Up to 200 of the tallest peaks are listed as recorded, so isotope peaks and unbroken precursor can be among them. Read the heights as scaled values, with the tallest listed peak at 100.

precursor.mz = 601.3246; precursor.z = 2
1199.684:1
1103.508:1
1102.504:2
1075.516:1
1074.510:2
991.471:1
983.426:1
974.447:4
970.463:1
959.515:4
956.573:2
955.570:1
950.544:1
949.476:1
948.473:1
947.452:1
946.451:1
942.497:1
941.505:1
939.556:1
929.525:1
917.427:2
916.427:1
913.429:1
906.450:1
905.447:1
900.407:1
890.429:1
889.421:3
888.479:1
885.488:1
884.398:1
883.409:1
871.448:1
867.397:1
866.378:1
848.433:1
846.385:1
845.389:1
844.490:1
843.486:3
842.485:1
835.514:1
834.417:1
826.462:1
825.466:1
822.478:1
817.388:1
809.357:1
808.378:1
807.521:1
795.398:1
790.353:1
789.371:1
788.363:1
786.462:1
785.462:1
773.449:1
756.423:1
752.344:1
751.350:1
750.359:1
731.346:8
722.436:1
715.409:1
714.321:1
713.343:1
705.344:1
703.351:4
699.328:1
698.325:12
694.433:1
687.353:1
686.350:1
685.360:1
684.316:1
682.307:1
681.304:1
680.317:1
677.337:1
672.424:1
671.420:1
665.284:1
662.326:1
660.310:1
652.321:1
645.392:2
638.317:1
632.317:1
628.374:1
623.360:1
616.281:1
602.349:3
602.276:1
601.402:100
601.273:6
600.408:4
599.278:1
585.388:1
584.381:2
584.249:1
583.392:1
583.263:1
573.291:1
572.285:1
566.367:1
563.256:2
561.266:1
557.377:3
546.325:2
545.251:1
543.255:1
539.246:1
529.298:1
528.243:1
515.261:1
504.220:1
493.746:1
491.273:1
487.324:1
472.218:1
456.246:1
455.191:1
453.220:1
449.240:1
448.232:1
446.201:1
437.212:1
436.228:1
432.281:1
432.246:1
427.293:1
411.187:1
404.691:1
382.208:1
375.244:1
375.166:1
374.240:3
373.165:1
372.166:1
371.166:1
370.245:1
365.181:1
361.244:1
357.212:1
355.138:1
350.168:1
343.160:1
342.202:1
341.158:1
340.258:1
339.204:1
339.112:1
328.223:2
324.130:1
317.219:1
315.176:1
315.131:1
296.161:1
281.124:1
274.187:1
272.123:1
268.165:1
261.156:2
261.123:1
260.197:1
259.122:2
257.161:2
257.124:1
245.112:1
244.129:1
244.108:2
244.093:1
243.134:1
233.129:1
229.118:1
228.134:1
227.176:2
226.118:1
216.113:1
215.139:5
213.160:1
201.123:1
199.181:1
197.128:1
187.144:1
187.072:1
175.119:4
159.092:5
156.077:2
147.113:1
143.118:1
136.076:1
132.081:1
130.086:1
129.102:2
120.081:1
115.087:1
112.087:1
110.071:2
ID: ELADQVNATLK [99%]
Modified residues: none; Molecular formula: C51H88N14O19; Theoretical neutral mass: 1200.6350 Da; Error: -0.3 ppm; Bonds covered: 9 of 10
Annotated peaks:
215.14 a2
959.52 y9
129.10 y1-H2O
546.33 y5
645.39 y6
888.48 y8
147.11 y1
756.42 y7-NH3
773.45 y7
243.13 b2
260.20 y2
130.09 y1-NH3
361.24 y3
871.45 y8-NH3
432.28 y4
411.19 b4-H2O
941.51 y9-H2O
296.16 b3-H2O
539.25 b5-H2O
942.50 y9-NH3
436.23 y8-NH3++
529.30 y5-NH3
638.32 b6-H2O
Likely interfering peptide: GWLGNSPALKR/2 at m/z 599.84, with y1 175.12, b2 244.11, y6 671.42, y7 785.46, y8 842.49, y9 955.57

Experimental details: Digested with trypsin. Instrument for these spectra: Orbitrap Exploris 480.